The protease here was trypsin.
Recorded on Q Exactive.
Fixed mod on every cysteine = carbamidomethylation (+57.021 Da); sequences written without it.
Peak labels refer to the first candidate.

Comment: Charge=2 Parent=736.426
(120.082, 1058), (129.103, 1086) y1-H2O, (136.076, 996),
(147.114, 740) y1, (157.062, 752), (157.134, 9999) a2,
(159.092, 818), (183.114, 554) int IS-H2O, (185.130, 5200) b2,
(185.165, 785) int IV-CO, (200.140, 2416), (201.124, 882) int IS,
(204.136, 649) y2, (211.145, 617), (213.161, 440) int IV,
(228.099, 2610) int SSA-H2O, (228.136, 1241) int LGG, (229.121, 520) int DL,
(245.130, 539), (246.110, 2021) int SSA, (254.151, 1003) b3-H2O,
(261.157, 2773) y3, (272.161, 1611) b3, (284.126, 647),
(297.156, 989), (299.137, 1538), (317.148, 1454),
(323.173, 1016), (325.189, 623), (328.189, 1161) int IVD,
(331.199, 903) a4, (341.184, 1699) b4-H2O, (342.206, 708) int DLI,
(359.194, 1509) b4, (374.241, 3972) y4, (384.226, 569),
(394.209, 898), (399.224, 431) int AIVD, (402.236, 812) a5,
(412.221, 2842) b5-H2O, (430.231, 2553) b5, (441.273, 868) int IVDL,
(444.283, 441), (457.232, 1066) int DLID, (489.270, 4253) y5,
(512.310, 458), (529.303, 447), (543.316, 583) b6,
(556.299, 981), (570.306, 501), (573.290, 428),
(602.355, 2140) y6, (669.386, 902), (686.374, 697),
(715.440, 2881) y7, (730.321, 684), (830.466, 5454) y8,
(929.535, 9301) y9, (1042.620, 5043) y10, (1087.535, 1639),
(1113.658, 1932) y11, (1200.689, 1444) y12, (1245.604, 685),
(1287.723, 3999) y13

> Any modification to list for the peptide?
Negative.

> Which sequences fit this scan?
{"AISSAIVDLIDLGGK": "high"}

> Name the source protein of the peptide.
GDSL esterase/lipase At1g28640 (At1g28640, P0C8Z7), residues 205 to 219; it is shared, with other genes numbering 8.

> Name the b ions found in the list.
b2, b3, b4, b5 and b6.

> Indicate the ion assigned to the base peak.
The peak at m/z 157.134 is the ion a2, which here means the first 2 residues (AI), charge 1+, minus CO.